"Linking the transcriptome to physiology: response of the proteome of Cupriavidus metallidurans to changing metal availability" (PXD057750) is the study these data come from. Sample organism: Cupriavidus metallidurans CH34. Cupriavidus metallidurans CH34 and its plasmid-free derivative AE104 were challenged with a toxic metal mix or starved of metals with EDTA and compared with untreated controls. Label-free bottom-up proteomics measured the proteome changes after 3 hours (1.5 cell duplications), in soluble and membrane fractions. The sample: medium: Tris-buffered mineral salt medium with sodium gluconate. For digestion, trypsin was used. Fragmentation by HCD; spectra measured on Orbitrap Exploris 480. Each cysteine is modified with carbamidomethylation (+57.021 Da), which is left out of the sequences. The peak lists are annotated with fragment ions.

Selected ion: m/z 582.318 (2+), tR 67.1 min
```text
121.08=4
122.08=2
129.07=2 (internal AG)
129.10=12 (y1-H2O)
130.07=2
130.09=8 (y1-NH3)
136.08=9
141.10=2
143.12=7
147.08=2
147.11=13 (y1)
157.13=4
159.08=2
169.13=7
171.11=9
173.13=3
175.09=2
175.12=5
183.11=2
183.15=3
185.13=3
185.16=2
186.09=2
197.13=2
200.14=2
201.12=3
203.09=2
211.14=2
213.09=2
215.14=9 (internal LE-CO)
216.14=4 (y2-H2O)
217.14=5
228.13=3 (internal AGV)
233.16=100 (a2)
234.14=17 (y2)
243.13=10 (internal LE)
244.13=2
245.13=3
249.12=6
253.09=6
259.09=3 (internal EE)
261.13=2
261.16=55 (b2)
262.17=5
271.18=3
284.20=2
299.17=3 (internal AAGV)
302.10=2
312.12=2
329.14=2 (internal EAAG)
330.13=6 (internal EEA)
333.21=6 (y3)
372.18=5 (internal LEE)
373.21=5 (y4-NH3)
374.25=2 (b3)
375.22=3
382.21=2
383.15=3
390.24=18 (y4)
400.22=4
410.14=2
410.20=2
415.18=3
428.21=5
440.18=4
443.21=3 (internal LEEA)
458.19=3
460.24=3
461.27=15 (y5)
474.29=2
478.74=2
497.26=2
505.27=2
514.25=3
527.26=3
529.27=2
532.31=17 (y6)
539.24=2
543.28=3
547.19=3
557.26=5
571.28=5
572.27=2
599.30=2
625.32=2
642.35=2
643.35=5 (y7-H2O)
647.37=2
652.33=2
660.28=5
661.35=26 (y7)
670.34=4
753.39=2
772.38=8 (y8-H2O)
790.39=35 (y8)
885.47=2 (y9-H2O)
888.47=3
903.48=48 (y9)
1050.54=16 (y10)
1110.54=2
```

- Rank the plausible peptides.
  IFLEEAAGVSK (confidence 99%)

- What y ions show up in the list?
  y1, y2, y3, y4, y5, y6, y7, y8, y9 and y10.

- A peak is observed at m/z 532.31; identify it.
  The signal at m/z 532.31 corresponds to y6, namely the last 6 residues (AAGVSK), charge 1+.

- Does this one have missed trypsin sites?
  None were missed.